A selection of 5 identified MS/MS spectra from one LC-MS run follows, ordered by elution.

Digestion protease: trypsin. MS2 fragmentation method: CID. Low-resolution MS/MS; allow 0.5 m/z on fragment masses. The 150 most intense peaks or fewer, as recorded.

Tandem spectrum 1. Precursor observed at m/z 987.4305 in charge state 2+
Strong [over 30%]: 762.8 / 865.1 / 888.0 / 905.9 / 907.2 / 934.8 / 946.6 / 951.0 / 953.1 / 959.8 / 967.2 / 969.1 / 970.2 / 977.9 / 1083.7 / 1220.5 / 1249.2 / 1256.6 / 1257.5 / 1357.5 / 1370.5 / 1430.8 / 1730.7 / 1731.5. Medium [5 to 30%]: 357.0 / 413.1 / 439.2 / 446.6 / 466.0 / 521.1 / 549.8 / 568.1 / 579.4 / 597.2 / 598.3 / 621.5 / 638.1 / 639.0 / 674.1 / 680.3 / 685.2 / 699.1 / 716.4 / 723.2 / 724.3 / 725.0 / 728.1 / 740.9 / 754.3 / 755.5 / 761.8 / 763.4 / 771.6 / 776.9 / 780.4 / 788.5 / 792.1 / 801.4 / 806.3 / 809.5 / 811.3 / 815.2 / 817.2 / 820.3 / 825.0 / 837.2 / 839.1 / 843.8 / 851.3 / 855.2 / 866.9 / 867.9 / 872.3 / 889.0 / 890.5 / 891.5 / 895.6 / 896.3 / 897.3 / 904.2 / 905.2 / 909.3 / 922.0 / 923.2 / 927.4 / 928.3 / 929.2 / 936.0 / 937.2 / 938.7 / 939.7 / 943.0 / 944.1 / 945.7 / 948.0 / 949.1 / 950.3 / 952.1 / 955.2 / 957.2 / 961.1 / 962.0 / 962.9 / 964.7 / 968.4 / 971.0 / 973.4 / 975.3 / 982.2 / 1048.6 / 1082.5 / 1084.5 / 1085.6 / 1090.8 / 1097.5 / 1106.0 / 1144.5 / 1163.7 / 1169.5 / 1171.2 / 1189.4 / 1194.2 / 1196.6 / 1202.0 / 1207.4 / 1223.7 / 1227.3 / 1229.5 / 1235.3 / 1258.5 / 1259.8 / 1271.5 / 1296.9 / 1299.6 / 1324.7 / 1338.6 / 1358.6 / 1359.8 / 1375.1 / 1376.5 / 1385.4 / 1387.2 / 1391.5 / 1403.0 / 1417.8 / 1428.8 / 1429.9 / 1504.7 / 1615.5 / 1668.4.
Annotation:
1163.7,y11
1220.5,y12
439.2,b4
568.1,b5
754.3,b7
811.3,b8
1370.5,b13
1615.5,b16
1730.7,b17
597.2,a6
Leading candidate: HADDEGEGGEIIFGGMDPK (confidence 90%)
PTMs: none
Molecular formula: C83H124N22O32S
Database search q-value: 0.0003
Measured neutral mass: 1972.846 Da

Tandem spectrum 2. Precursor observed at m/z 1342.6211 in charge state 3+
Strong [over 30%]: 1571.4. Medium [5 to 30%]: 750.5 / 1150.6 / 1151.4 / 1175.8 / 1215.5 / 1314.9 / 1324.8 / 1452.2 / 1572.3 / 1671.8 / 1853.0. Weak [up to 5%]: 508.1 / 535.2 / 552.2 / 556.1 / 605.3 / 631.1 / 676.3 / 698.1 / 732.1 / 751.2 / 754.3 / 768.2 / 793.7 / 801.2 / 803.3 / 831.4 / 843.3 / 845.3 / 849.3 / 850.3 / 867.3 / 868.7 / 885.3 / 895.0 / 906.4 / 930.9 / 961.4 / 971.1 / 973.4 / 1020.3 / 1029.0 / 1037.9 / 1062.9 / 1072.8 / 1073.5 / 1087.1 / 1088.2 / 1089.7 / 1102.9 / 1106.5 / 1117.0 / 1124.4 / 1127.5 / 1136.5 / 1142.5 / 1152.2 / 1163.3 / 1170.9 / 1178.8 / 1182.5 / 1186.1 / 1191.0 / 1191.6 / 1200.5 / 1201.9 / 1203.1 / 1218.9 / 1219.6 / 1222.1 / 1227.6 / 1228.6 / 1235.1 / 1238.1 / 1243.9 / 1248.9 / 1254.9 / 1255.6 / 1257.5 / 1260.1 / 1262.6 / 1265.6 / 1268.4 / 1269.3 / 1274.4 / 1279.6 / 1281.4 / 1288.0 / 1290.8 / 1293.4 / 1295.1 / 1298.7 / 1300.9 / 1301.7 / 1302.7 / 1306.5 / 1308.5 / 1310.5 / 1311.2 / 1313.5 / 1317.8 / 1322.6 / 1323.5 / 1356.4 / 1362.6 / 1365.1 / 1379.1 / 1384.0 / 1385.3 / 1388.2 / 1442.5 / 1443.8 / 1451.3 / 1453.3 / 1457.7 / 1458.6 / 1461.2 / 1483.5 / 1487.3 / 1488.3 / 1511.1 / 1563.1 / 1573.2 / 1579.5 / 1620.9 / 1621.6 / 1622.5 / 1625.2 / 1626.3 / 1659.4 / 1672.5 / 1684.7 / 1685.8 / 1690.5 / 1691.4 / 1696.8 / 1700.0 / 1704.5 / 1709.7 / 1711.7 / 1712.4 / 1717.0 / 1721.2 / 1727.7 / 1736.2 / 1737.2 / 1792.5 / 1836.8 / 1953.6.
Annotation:
1150.6,y20(2+)
1186.1,y21(2+)
1322.6,y24(2+)
1571.4,y29(2+)
1620.9,y30(2+)
556.1,b5
885.3,b8
1124.4,b11
1853.0,b35(2+)
867.3,b8-18
Leading candidate: EPEAEETVPAAEESDAAPEETEEKPEIVIETAPADFR (confidence 90%)
PTMs: none
Molecular formula: C172H265N41O70
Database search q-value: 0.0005
Measured neutral mass: 4024.841 Da

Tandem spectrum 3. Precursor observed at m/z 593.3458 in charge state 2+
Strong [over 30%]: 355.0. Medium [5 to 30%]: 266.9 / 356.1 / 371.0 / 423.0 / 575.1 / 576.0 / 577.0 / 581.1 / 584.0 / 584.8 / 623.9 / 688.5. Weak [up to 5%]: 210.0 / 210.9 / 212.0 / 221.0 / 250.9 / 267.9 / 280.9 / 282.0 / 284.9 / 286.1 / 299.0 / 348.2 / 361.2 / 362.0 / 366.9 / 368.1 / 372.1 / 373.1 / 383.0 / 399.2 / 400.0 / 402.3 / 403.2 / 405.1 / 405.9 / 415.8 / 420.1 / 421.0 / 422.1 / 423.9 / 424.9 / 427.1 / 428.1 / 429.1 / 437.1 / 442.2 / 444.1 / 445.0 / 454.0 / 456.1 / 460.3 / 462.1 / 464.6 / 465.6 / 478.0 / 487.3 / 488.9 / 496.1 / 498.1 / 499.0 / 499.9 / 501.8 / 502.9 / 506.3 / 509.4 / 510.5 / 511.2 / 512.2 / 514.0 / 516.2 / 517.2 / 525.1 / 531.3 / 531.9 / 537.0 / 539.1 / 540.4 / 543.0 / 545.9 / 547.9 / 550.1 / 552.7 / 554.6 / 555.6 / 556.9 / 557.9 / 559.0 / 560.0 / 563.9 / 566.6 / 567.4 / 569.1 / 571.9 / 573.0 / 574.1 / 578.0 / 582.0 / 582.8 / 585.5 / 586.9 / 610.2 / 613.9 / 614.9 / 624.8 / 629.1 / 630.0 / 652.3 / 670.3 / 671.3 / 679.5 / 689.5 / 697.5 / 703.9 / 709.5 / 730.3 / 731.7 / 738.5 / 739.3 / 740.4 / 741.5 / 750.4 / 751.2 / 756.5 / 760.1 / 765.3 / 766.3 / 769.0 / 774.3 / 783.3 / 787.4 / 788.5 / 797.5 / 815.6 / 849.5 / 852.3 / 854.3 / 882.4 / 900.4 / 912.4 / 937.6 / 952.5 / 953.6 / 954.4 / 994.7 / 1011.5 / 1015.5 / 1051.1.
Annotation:
516.2,y4
629.1,y5
787.4,y7
399.2,b4
670.3,b7
783.3,b8
371.0,a4
584.0,precursor-18(2+)
517.2,y4 iso1
630.0,y5 iso1
788.5,y7 iso1
Leading candidate: GLDIGTLIEVR (confidence 90%)
PTMs: none
Molecular formula: C52H92N14O17
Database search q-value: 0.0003
Measured neutral mass: 1184.677 Da

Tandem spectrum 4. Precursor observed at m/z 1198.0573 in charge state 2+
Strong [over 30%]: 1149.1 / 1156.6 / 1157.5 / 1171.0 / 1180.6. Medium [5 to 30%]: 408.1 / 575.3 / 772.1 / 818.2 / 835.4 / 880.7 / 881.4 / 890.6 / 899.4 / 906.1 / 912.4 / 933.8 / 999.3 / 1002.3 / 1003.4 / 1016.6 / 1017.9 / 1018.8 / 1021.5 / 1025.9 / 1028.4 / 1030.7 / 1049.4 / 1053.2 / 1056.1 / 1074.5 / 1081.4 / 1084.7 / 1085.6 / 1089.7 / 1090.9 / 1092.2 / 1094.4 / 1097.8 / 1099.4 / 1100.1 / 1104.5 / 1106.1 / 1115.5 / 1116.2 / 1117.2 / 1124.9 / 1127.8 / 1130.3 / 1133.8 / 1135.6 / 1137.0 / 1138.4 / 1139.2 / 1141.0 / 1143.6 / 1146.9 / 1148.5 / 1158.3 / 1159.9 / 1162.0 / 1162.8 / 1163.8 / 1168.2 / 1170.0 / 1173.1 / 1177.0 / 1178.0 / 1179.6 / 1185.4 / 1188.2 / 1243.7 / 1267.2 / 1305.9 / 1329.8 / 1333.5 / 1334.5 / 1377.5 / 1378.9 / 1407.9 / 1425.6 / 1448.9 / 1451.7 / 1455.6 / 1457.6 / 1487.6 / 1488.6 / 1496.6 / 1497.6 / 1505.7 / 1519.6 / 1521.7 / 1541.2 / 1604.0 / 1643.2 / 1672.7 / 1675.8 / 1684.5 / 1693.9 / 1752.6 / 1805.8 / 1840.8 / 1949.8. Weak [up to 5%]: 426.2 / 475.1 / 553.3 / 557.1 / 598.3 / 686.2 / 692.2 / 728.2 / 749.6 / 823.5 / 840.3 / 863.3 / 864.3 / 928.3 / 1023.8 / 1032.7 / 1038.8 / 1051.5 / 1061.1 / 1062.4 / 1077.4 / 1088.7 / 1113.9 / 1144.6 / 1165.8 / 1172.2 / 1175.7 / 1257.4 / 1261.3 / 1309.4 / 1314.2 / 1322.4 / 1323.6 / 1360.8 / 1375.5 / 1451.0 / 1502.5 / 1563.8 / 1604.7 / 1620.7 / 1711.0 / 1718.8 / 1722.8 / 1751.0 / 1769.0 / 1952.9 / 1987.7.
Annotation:
575.3,y5
890.6,y8
1333.5,y12
1496.6,y13
1952.9,y18
1056.1,y20(2+)
1084.7,y21(2+)
1141.0,y22(2+)
686.2,b8
899.4,b10
1062.4,b11
1505.7,b15
1620.7,b16
1949.8,b19
426.2,b5-17
881.4,b10-18
1115.5,b12-18
1243.7,b13-18
1375.5,b14-17
1487.6,b15-18
1488.6,b15-17
1334.5,y12 iso1
Leading candidate: NLGASGEGNVYAQMIDEAEGLEK (confidence 90%)
PTMs: none
Molecular formula: C100H159N27O39S
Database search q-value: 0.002
Measured neutral mass: 2394.100 Da

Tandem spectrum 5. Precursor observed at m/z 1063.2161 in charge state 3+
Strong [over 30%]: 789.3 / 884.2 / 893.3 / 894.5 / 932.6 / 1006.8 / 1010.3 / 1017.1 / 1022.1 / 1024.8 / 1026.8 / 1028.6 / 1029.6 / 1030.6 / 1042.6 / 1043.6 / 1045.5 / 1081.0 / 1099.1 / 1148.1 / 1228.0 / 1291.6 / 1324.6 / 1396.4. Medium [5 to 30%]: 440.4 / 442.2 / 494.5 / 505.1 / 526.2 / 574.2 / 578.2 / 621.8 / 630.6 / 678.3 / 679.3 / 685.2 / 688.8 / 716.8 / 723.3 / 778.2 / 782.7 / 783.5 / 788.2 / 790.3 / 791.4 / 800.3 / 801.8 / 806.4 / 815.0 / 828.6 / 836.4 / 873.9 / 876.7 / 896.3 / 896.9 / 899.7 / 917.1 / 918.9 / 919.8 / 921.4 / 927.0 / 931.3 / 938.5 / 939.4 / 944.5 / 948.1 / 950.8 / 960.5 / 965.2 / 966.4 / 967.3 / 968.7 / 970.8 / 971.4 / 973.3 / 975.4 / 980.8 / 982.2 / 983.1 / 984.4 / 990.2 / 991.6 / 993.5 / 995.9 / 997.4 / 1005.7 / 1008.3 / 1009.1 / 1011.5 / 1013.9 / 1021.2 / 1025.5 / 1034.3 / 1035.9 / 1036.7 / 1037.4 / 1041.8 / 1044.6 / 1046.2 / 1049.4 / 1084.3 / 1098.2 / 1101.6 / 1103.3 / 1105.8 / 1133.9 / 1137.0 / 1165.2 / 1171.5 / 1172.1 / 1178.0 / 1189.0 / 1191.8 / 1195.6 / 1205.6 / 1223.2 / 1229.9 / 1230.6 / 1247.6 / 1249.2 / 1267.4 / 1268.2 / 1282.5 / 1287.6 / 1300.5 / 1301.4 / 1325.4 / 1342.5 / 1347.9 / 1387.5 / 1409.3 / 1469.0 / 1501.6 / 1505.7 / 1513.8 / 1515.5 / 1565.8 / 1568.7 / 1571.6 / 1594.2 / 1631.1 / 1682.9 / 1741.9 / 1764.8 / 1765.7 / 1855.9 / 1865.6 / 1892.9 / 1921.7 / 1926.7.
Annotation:
678.3,y6
806.4,y7
893.3,y8
1247.6,y12
1081.0,y21(2+)
1223.2,y24(2+)
1300.5,y26(2+)
1409.3,y28(2+)
1565.8,y31(2+)
800.3,b9
1028.6,b11
815.0,b17(2+)
1741.9,b18
1006.8,b21(2+)
1148.1,b24(2+)
1191.8,b25(2+)
1396.4,b29(2+)
1029.6,b11 iso1
Leading candidate: GSILSMPGGDIPPGGEYIQAAALVSQPALYSK (confidence 90%)
PTMs: none
Molecular formula: C143H227N35O45S
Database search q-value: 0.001
Measured neutral mass: 3186.626 Da